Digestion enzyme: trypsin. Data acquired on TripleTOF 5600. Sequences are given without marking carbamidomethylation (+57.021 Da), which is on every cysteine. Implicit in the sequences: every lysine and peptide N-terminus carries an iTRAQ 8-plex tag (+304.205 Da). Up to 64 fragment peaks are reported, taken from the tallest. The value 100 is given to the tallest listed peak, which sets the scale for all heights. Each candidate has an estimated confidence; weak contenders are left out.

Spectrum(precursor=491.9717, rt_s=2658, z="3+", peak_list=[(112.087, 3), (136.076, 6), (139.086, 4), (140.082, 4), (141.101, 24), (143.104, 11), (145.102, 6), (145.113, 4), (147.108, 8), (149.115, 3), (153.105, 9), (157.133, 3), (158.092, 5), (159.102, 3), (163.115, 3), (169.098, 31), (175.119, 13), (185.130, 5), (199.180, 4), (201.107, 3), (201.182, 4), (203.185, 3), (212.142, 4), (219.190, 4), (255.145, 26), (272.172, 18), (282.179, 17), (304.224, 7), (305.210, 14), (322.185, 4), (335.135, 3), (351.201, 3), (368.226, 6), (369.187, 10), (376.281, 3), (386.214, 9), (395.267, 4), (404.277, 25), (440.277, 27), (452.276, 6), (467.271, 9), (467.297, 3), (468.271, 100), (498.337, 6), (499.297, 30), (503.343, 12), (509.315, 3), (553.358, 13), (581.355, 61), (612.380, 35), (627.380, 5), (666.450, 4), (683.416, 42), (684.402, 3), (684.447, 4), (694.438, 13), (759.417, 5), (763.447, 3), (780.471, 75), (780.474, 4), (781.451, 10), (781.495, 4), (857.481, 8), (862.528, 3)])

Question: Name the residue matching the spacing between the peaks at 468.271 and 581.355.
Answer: The match is leucine or isoleucine (L/I): gap 113.084, residue mass 113.084.

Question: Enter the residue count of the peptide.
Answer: It contains 10 residues.

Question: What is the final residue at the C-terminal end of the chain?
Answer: Residue: arginine (R).

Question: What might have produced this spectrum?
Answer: YLLPAILNPR - 0.99

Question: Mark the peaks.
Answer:
112.087 immonium R-NH3
136.076 immonium Y
141.101 int(PA-CO)
158.092 y1-NH3
169.098 int(PA)
175.119 y1
255.145 y2-NH3
272.172 y2
282.179 int(LPA)
305.210 intact tag
369.187 y3-NH3
386.214 y3
440.277 a1
468.271 b1
499.297 y4
553.358 a2
581.355 b2
612.380 y5
666.450 a3
683.416 y6
694.438 b3
763.447 y7-NH3
780.474 y7
862.528 b5